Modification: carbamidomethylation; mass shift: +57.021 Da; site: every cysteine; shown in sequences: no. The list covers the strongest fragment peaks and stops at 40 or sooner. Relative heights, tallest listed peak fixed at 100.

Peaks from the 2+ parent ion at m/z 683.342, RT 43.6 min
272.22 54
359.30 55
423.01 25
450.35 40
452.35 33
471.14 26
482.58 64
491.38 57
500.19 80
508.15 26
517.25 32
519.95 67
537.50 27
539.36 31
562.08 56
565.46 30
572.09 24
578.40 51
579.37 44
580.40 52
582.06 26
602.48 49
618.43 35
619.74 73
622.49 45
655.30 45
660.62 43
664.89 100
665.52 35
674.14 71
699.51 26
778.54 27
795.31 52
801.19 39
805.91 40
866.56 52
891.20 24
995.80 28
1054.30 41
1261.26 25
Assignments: 272.22 b3; 450.35 y4; 500.19 b5; 565.46 y5; 674.14 p-H2O^2+; 778.54 y7-NH3; 795.31 y7; 866.56 y8; 995.80 y9
First choice: GVDVEAMVDGFVK
Confidence: 0.99
PTMs: none | Matched intensity: 25% | Stretches of unproven order: G1-D3, M7-V8, G10-K13

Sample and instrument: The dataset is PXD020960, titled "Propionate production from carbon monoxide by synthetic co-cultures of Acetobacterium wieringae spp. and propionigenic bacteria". Organisms in this study: Acetobacterium wieringae and Anaerotignum neopropionicum DSM 3847. The study asks how a synthetic co-culture of the carboxydotrophic acetogen Acetobacterium wieringae strain JM and the propionigenic Anaerotignum neopropionicum converts carbon monoxide into propionate. Co-cultures grown on CO with acetate were sampled for proteomics at the acetogenic phase (day 4) and at later propionigenic phases (days 11 and 15); gel lanes were cut into slices and measured separately. Experimental condition: strain: Acetobacterium wieringae strain JM + Anaerotignum neopropionicum DSM 3847; material: cell pellet; treatment: carbon monoxide with 20 mM acetate; medium: basal medium with 1 mM formate, 0.1 g/L yeast extract, 20 mM acetate, CO/N2/CO2 (50:30:20) headspace; time: day 4; extract: SDS lysate, in-gel trypsin digest; fraction: gel slice 2. Digestion was done with trypsin. Data were collected with CID fragmentation on LTQ Orbitrap. Fragment m/z values are accurate only to about 0.5.